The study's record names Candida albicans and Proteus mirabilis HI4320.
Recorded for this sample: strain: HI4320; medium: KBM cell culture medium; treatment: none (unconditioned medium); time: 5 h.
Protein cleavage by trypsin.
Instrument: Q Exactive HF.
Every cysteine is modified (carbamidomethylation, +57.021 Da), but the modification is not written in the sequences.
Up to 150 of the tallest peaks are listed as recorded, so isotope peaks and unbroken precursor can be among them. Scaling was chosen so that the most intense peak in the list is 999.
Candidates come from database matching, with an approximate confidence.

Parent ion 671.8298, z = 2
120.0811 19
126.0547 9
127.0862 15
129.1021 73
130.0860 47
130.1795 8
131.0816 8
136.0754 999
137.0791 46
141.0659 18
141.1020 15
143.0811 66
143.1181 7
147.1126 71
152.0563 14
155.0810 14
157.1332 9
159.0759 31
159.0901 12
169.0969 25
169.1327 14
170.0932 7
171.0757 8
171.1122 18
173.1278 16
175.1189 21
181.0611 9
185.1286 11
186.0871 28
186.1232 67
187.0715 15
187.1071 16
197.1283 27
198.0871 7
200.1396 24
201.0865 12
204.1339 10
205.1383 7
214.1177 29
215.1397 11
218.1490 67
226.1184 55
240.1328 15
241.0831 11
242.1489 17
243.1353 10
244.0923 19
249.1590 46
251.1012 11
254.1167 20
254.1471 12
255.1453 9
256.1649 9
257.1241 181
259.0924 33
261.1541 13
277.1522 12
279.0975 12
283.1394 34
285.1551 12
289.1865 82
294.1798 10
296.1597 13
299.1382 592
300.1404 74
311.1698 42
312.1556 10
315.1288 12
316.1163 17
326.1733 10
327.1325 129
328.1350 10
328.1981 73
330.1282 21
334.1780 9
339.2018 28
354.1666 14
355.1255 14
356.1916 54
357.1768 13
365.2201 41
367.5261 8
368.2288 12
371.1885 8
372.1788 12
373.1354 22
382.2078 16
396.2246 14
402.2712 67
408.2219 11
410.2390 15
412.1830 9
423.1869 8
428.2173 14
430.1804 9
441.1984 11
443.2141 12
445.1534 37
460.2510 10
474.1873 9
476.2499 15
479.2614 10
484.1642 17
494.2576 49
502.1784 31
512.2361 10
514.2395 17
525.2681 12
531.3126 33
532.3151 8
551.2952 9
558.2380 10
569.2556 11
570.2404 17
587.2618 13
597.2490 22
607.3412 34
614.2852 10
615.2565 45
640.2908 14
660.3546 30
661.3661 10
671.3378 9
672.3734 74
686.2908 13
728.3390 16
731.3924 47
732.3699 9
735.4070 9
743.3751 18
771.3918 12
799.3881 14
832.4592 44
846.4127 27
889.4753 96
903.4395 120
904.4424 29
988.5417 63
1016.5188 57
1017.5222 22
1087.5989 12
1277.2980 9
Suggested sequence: YYLGN[+0.9840]AEEIAAK
Confidence in the match: 99%
Could also be: none
Molecular formula: C61H91N13O21
Calculated mass: 1341.6452 Da
Mass error: -0.1 ppm
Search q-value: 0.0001
Protein match: 2,3-bisphosphoglycerate-dependent phosphoglycerate mutase (gpmA, B4EST0)
Protein positions: 228-239
Protein's organism: Proteus mirabilis
Annotated peaks: y1 at 147.1126; y2 at 218.1490; y3 at 289.1865; y4 at 402.2712; y5 at 531.3126; y6 at 660.3546; y7 at 731.3924; y8 at 846.4127; y9 at 903.4395; y10 at 1016.5188; b2 at 327.1325; y1-H2O at 129.1021; y1-NH3 at 130.0860; y2-H2O at 200.1396; y9-H2O^2 at 443.2141; a2 at 299.1382; int. AA at 143.0811; int. LG-CO at 143.1181; int. IA-CO at 157.1332; int. N[+0.9840]A-CO at 159.0759; int. LG at 171.1122; int. IA at 185.1286; int. N[+0.9840]A at 187.0715; int. AE at 201.0865; int. EI-CO at 215.1397; int. EE-H2O at 241.0831; int. EI at 243.1353; int. GN[+0.9840]A at 244.0923; int. YL-CO at 249.1590; int. IAA at 256.1649; int. EE at 259.0924; int. YL at 277.1522; int. AEE at 330.1282; int. YLG at 334.1780; int. EEI-H2O at 354.1666; int. LGN[+0.9840]A at 357.1768; int. EEI at 372.1788; int. GN[+0.9840]AE at 373.1354; int. N[+0.9840]AEE at 445.1534; imm. Y at 136.0754; imm. Y isotope at 137.0791; a2 isotope at 300.1404; b2 isotope at 328.1350; y5 isotope at 532.3151; y9 isotope at 904.4424; y10 isotope at 1017.5222